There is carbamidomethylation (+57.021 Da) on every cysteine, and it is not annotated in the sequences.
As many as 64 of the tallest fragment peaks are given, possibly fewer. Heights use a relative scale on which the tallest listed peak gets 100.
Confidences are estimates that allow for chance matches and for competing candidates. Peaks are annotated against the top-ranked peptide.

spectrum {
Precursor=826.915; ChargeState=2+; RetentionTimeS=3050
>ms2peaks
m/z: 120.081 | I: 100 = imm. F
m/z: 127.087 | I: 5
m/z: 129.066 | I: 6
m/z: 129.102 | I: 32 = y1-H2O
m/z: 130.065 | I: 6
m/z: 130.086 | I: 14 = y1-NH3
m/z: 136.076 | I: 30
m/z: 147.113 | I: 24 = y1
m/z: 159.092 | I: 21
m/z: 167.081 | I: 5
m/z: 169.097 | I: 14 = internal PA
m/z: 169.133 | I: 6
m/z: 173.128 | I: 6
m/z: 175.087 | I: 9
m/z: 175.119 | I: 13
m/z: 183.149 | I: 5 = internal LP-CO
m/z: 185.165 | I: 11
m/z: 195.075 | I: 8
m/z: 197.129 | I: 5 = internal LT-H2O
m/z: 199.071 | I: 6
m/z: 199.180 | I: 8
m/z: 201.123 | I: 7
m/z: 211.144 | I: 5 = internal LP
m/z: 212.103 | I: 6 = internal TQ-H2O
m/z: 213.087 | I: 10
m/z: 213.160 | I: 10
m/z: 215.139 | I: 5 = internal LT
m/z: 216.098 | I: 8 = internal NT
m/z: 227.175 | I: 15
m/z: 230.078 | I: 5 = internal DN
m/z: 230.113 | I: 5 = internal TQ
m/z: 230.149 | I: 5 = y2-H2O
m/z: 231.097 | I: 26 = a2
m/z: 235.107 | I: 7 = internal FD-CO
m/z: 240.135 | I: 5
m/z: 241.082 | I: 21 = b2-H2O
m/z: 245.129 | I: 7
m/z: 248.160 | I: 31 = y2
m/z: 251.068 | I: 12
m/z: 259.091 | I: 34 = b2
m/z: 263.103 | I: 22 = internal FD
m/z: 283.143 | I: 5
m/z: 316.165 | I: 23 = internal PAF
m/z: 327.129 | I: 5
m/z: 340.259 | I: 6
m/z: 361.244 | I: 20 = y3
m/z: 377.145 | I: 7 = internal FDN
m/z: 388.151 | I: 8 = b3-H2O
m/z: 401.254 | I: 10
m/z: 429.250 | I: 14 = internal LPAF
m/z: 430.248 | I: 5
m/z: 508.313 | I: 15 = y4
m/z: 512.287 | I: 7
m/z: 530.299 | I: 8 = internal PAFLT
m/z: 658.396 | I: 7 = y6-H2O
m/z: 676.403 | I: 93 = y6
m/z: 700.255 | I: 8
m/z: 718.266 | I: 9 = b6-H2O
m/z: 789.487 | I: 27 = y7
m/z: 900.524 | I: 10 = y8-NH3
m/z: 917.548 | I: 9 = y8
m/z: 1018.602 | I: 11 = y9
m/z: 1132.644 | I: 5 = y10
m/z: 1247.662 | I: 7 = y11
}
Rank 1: EEFDNTQLPAFLTK, near certain, 99%
Mods: none
Molecular formula: C75H113N17O25
Explained intensity: 72%
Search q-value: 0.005
Neutral mass: 1651.815 Da

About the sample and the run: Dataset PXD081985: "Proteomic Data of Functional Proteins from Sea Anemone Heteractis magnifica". Sample details: organism: Heteractis magnifica; material: tentacle tissue. Digest: trypsin. Instrument used: Q Exactive. Fragmentation used: HCD.